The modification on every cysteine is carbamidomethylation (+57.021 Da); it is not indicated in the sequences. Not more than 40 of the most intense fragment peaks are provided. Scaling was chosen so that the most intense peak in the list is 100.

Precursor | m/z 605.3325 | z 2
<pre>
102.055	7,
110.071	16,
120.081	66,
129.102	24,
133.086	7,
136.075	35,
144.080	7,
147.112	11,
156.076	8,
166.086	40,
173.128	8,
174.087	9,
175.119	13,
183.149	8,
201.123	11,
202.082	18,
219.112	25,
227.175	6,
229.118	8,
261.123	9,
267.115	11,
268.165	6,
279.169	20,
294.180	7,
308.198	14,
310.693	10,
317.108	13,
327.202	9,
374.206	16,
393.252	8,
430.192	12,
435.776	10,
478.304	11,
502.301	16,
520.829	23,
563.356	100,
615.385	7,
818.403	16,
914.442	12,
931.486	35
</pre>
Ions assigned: 120.081 = imm F; 166.086 = y1+; 136.075 = imm Y; 931.486 = b8+; 279.169 = y2+; 202.082 = b2+; 374.206 = internal PYI; 818.403 = b7+; 502.301 = internal LKPY; 317.108 = b3+; 430.192 = b4+; 174.087 = a2+
Interpretation: NSDLKPYIIF
Certainty: 0.99
Formula: C58H88N12O16 | Explained intensity: 43% | Bond coverage: 6 of 9 | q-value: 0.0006 | Protein match: Protein PALS1 (PALS1, Q8N3R9) | Measured neutral mass: 1208.650 Da | Peptide ends: one end was not made by the enzyme | Order not fixed by the main ion series: N1-S2, K5-Y7

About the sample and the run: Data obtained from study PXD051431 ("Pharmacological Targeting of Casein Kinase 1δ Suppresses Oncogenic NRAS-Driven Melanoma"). The sample analysed here came from Homo sapiens. Sample conditions: material: cells; treatment: bait: FLAG-S-USP46; extract: tandem affinity purification (anti-FLAG then S-protein). Cleavage enzyme: trypsin. Fragmentation was carried out by HCD, with Q Exactive as the instrument.